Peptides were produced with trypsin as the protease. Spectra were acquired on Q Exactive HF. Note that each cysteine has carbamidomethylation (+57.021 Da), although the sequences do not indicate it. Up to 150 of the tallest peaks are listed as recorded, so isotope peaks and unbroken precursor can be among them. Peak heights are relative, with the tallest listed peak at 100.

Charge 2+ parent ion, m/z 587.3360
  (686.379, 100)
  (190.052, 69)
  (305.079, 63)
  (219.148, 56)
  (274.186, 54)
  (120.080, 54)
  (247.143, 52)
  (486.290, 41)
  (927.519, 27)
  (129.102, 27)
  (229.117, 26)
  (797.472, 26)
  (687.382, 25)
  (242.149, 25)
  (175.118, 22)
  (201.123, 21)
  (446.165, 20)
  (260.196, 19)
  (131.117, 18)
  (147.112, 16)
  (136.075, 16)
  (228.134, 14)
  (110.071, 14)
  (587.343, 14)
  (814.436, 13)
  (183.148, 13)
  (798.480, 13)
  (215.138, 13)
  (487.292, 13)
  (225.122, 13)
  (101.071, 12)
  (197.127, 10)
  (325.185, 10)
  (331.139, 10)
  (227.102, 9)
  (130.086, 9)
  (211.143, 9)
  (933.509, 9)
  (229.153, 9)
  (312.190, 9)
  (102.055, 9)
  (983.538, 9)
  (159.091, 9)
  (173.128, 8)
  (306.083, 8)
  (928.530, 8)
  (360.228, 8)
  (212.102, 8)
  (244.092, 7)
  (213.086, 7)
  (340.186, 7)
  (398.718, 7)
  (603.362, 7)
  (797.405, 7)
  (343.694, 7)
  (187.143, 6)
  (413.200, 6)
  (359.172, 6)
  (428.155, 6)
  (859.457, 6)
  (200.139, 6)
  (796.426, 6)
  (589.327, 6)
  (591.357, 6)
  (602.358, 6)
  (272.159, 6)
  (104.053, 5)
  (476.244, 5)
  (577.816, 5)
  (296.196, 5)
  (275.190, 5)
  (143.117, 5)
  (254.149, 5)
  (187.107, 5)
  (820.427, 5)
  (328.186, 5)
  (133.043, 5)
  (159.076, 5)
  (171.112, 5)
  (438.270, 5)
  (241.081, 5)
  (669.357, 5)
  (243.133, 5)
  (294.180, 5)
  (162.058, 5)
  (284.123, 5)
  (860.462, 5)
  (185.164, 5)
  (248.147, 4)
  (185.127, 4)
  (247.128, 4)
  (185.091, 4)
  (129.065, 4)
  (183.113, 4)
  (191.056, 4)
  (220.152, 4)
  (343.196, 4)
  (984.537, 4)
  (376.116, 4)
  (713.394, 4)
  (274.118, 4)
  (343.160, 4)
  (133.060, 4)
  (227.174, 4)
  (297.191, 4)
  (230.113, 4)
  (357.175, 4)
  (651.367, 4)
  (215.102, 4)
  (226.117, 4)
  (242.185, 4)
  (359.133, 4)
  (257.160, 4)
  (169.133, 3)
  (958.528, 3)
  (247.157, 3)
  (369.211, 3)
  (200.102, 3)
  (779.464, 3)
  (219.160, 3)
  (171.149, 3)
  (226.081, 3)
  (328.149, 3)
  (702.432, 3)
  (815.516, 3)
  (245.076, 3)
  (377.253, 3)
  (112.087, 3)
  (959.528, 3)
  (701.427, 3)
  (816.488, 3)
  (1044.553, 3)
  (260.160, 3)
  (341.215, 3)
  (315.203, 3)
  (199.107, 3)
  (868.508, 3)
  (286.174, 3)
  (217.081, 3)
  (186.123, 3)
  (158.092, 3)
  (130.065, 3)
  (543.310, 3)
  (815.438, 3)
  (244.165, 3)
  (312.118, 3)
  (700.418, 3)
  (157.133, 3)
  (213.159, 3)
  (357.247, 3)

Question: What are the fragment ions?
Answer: 175.118 -> y1 | 274.186 -> y2 | 476.244 -> y4 | 589.327 -> y5 | 686.379 -> y6 | 343.694 -> y6++ | 814.436 -> y7 | 927.519 -> y8 | 247.143 -> b2 | 360.228 -> b3 | 158.092 -> y1-NH3 | 257.160 -> y2-NH3 | 669.357 -> y6-NH3 | 796.426 -> y7-H2O | 797.405 -> y7-NH3 | 398.718 -> y7-H2O++ | 219.148 -> a2 | 341.215 -> int(VLQ) | 413.200 -> int(PISD) | 438.270 -> int(VLQP) | 101.071 -> imm(Q) | 112.087 -> imm(R-NH3) | 120.080 -> imm(F) | 220.152 -> a2 isotope | 248.147 -> b2 isotope | 275.190 -> y2 isotope | 687.382 -> y6 isotope | 815.438 -> y7 isotope | 928.530 -> y8 isotope

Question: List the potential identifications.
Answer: FVLQPISDVR [secure, 99%]

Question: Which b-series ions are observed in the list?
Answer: b2 and b3.

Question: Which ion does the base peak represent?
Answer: m/z 686.379: y6, the last 6 residues (PISDVR), charge 1+.

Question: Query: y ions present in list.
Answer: y1, y2, y4, y5, y6, y7 and y8.

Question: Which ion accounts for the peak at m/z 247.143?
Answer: Identity of m/z 247.143: b2 - the first 2 residues (FV), charge 1+.